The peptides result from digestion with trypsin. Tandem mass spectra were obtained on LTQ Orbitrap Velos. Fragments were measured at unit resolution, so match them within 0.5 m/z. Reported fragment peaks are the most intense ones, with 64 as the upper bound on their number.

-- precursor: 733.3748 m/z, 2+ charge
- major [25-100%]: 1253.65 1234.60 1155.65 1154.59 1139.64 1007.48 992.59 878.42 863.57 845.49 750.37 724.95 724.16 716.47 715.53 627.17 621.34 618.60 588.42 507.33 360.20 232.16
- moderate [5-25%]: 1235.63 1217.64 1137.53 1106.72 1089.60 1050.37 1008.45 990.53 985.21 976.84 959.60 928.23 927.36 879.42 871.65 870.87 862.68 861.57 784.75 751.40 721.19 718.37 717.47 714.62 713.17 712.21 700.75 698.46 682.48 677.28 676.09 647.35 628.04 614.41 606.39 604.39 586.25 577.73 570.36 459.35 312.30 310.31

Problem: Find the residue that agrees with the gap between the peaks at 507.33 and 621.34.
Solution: The distance between the peaks is 114.01, which fits the residue mass of asparagine (N), 114.04.

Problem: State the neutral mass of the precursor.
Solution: First m/z − 1.00728, then × 2: 1464.735 Da.

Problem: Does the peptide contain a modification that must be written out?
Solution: No, there is none to report.

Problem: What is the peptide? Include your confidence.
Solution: LVVFEQENFQGR (99%)

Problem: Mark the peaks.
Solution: 232.16 y2 | 312.30 b3 | 360.20 y3 | 459.35 b4 | 507.33 y4 | 570.36 b5-H2O | 588.42 b5 | 621.34 y5 | 627.17 y10(2+) | 698.46 b6-H2O | 716.47 b6 | 717.47 b6 iso1 | 724.16 prec-H2O(2+) | 750.37 y6 | 751.40 y6 iso1 | 845.49 b7 | 878.42 y7 | 879.42 y7 iso1 | 959.60 b8 | 1007.48 y8 | 1008.45 y8 iso1 | 1089.60 b9-NH3 | 1106.72 b9 | 1137.53 y9-NH3 | 1154.59 y9 | 1155.65 y9 iso1 | 1217.64 b10-NH3 | 1234.60 b10 | 1253.65 y10

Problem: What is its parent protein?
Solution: Beta-crystallin B1 (Crybb1, P02523), residues 59 to 70.

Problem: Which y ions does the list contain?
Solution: y2, y3, y4, y5, y6, y7, y8, y9 and y10.

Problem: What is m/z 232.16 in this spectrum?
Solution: The peak at m/z 232.16 is the ion y2, which here means the last 2 residues (GR), charge 1+.